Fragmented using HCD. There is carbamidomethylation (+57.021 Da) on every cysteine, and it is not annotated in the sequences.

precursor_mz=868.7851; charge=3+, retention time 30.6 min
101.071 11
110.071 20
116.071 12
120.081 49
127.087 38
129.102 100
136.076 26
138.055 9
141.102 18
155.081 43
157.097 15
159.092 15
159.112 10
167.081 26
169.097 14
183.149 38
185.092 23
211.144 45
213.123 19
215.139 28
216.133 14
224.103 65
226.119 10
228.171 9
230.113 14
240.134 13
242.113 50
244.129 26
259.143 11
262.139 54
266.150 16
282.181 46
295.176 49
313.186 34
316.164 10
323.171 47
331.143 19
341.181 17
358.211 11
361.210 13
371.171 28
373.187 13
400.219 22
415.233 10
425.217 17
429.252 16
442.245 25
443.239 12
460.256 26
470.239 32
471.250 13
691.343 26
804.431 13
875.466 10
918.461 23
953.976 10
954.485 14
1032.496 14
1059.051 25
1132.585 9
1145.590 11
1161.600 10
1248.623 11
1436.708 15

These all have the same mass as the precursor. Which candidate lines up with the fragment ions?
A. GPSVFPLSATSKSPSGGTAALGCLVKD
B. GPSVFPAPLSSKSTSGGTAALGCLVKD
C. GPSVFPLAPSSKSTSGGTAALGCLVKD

It's C: GPSVFPLAPSSKSTSGGTAALGCLVKD.

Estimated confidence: 99%
Peak identities: 262.14 [y2]; 361.21 [y3]; 691.34 [y6]; 804.43 [y7]; 875.47 [y8]; 1161.60 [y12]; 1248.62 [y13]; 1436.71 [y15]; 918.46 [y19++]; 953.98 [y20++]; 1059.05 [y22++]; 1132.59 [y23++]; 155.08 [b2]; 242.11 [b3]; 341.18 [b4]; 244.13 [y2-H2O]; 224.10 [b3-H2O]; 323.17 [b4-H2O]; 470.24 [b5-H2O]; 127.09 [a2]; 313.19 [a4]; 230.11 [internal GTA]; 282.18 [internal PLA]; 331.14 [internal LGC]; 358.21 [internal FPL]; 373.19 [internal CLV]; 400.22 [internal PSSK]; 429.25 [internal FPLA]; 120.08 [imm. F]; 954.49 [y20++ isotope]